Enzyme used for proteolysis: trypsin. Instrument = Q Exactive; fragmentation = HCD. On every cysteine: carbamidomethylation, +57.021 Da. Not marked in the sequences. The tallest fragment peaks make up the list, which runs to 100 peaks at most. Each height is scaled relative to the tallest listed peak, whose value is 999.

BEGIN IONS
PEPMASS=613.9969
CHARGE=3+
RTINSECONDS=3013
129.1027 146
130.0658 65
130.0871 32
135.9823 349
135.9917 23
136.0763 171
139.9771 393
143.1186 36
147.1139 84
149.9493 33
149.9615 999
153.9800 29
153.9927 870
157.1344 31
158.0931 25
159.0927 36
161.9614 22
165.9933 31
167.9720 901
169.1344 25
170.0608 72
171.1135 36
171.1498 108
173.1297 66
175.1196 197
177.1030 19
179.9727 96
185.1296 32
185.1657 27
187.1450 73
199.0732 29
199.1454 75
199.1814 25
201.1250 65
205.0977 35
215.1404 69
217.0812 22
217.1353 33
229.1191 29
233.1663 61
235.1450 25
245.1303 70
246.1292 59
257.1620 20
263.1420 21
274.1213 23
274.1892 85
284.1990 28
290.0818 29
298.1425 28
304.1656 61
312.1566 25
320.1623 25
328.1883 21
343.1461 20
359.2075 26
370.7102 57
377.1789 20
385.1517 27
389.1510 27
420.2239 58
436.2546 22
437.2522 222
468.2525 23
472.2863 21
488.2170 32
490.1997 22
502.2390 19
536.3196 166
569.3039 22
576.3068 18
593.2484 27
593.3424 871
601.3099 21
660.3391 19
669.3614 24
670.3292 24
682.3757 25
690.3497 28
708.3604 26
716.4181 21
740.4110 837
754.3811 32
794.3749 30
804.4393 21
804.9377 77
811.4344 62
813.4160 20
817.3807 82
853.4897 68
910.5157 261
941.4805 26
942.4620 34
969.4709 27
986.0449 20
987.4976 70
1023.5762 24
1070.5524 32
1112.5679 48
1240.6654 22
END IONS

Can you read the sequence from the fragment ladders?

The precursor at m/z 613.9969, charge 3+, has a neutral mass of 1838.969 Da.

y ladder (C-terminus first), start = water + proton (19.018):
y1 175.1196: +156.1018 = R
y2 274.1892: +99.0696 = V
y3 437.2522: +163.0630 = Y
y4 536.3196: +99.0674 = V
y5 593.3424: +57.0228 = G
y6 740.4110: +147.0686 = F
y7 853.4897: +113.0787 = L/I
y8 910.5157: +57.0260 = G
How far from the last y ion to MH+? 929.46 = residues left unassigned

b ladder as read from the N-terminus, with a proton (1.007) as the base:
b2 199.1454: +198.1381 = a gap consistent with V + V
b3 328.1883: +129.0429 = a gap consistent with E
b4 488.2170: +160.0287 = C(+57.02)
b5 601.3099: +113.0929 = L/I
b7 817.3807: +216.0708 = a mass that would fit D + T, or E + S
b9 987.4976: +170.1169 = a mass that would fit A + V, or G + L/I

From b 817.3807, y 910.5157 and the neutral mass: 113.09 = L/I

Combined: [198.1381][129.0429]CL[216.0708]LGLFGVYVR. These steps give only the mass of each gap. Leu and Ile weigh the same, so both are written L.

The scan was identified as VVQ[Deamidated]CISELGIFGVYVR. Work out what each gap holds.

Gap 198.1381 -> VV (198.137)
Gap 129.0429 -> Q[Deamidated] (129.043)
Gap 216.0708 -> SE (216.075)
Whole peptide: calculated 1838.960 Da, measured 1838.969.

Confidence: 99%
Labelled peaks:
175.1196  y1 +R
274.1892  y2 +V
437.2522  y3 +Y
536.3196  y4 +V
593.3424  y5 +G
740.4110  y6 +F
370.7102  y6++
853.4897  y7 +I
910.5157  y8 +G
199.1454  b2 +VV
328.1883  b3 +Q[Deamidated]
488.2170  b4 +C
601.3099  b5 +I
817.3807  b7 +SE
987.4976  b9 +LG
158.0931  y1-NH3
257.1620  y2-NH3
420.2239  y3-NH3
576.3068  y5-NH3
670.3292  b6-H2O
969.4709  b9-H2O
171.1498  a2
284.1990  int LGI
304.1656  int FGV
320.1623  int GVY
389.1510  int VQ[Deamidated]C
490.1997  int Q[Deamidated]CIS
136.0763  immonium Y